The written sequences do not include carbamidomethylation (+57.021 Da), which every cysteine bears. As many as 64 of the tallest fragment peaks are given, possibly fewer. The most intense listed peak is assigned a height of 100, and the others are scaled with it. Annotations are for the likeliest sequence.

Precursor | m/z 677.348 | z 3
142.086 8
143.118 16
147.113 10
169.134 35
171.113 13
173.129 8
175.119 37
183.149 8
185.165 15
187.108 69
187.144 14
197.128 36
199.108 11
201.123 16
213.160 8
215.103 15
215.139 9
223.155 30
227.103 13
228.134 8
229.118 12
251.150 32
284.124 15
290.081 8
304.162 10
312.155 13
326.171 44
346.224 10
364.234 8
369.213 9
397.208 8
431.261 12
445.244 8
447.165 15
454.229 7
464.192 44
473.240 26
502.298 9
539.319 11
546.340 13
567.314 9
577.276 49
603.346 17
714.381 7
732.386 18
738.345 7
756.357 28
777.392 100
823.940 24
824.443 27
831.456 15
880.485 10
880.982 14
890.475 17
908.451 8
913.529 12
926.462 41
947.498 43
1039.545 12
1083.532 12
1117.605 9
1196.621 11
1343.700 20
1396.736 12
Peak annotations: y1+ 175.119; y2+ 304.162; y3+ 464.192; y4+ 577.276; y6+ 777.392; y7+ 890.475; y8+ 947.498; y10+ 1117.605; y12+ 1343.700; b2+ 215.103; b3+ 312.155; b10+ 1083.532; y3-NH3+ 447.165; a2+ 187.108; int GLG 228.134; int PEG 284.124; int PVE 326.171; int PEGL 397.208; int PEGLG 454.229; int PVEF 473.240; int PEGLGL 567.314
Proposed sequence: DVPVEFPEGLGLVTICER, probability 99%
Modified residues: only the fixed ones; Elemental formula: C90H144N22O29S; Monoisotopic mass: 2029.0190 Da; Intensity explained: 47%; Bonds covered: 11 of 17; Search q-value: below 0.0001; Observed mass: 2029.022 Da; Order not shown by the fragments: D1-V2, V4-F6, P7-E8, G9-L10, V13-T14
Probably co-isolated: HIISIPELSREELELIVETAGNIK [z=4] - y1+ 147.113; b2+ 251.150; b3+ 364.234; y4+ 431.261; y5+ 502.298; y6+ 603.346; y7+ 732.386; y8+ 831.456

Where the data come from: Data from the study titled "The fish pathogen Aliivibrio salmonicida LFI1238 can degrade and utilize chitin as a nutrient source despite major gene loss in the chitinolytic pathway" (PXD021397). Taxonomy: Aliivibrio salmonicida LFI1238. The digestion used trypsin. Acquired on Q Exactive with HCD.